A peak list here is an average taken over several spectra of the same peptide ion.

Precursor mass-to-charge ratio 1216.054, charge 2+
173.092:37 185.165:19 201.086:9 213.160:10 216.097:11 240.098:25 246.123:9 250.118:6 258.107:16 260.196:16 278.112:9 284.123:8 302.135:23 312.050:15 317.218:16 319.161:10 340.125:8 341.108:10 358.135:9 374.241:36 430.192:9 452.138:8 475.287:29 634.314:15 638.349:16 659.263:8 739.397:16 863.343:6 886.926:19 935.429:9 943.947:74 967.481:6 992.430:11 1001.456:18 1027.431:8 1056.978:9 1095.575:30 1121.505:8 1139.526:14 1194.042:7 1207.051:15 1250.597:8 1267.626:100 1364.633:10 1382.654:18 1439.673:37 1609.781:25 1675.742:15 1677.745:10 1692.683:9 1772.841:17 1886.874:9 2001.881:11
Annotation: 173.09 is b2, 201.09 is internal AE, 216.10 is internal TGG, 240.10 is internal EQ-H2O, 250.12 is internal NY-CO, 258.11 is internal EQ, 260.20 is y2, 278.11 is internal NY, 284.12 is b3-H2O, 302.14 is b3, 317.22 is y3, 358.14 is internal QN(deam)N, 374.24 is y4, 430.19 is b4, 475.29 is y5, 634.31 is y12²⁺, 638.35 is y6, 659.26 is b6, 739.40 is y7, 886.93 is y17²⁺, 935.43 is y18-NH3²⁺, 943.95 is y18²⁺, 992.43 is b9, 1001.46 is y19²⁺, 1056.98 is y20-NH3²⁺, 1095.58 is y10, 1121.51 is y21-NH3²⁺, 1207.05 is precursor-H2O²⁺, 1250.60 is y12-NH3, 1267.63 is y12, 1364.63 is y13-H2O, 1382.65 is y13, 1439.67 is y14, 1609.78 is y16, 1772.84 is y17, 1886.87 is y18
Interpretation: TAEQN(deam)NYGIGN(deam)GDRAETYTGGLK (65%); else TAEQNN(deam)YGIGN(deam)GDRAETYTGGLK (35%)

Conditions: Material from Escherichia coli was analysed. Fragmented using HCD.